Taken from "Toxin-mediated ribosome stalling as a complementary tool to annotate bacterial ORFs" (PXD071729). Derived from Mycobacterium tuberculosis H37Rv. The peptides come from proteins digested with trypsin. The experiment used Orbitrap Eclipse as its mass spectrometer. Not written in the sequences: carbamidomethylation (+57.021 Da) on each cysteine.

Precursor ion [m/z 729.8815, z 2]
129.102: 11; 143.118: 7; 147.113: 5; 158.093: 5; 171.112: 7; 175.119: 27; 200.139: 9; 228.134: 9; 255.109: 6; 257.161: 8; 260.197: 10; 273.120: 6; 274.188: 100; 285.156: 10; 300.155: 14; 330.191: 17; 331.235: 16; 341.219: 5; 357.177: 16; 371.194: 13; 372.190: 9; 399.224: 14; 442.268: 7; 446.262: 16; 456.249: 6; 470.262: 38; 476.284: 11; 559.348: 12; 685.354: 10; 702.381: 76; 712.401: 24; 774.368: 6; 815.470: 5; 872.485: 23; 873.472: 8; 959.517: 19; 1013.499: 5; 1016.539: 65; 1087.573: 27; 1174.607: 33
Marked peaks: a2+ 129.102, int GI-CO 143.118, y1-NH3+ 158.093, int GI 171.112, y1+ 175.119, int GQS-H2O 255.109, a3+ 257.161, int GQS 273.120, b3+ 285.156, b4+ 372.190, y4+ 476.284, y6-NH3+ 685.354, y6+ 702.381, y7+ 815.470, y8+ 872.485, y9+ 959.517, y10+ 1016.539, y11+ 1087.573, y12+ 1174.607
Candidate: VGQSAGSGIPESTLR (prob. 0.99)
Mods: none | Formula: C60H103N19O23 | Explained intensity: 51% | Cleavages seen: 9 of 14